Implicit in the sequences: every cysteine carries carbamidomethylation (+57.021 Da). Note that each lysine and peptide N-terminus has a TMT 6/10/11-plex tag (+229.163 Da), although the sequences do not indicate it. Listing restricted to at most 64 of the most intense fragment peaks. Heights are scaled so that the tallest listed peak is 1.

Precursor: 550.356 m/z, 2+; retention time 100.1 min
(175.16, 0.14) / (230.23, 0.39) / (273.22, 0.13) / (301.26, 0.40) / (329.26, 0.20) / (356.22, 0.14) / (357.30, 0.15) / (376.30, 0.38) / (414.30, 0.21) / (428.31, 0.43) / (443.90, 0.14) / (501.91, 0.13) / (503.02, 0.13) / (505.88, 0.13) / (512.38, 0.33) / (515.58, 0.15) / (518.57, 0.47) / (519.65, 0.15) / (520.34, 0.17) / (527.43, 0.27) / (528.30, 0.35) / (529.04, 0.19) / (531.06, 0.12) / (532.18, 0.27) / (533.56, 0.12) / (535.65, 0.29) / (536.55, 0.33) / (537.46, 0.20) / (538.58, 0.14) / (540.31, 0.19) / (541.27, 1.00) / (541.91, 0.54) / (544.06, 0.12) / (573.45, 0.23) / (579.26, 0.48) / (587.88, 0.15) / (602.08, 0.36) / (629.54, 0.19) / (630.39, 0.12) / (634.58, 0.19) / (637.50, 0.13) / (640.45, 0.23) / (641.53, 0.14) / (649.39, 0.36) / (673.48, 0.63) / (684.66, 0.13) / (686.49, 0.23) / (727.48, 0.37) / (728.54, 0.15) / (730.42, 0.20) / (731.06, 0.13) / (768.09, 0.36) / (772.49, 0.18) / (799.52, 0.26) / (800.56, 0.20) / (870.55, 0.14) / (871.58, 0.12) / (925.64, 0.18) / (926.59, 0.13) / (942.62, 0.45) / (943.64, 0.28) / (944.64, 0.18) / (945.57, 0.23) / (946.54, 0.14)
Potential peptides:
* ALIISPTR, probability 50%
* ALILSPTR, probability 50%
Observed mass: 1098.697 Da
Peak identities for the leading candidate: y1 175.16, a1 273.22, b1 301.26, y3-NH3 356.22, b2 414.30, b3 527.43, prec-H2O++ 541.27, y5 573.45, b4 640.45, y6 686.49, b5 727.48, b5 isotope 728.54, y7 799.52, b7 925.64, b7 isotope 926.59

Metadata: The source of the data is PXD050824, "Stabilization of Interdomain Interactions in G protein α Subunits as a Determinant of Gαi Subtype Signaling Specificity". Species sampled: Homo sapiens. For digestion, trypsin was used. MS instrument: Orbitrap Fusion | fragmentation: CID. MS2 resolution: low (0.5 m/z tolerance).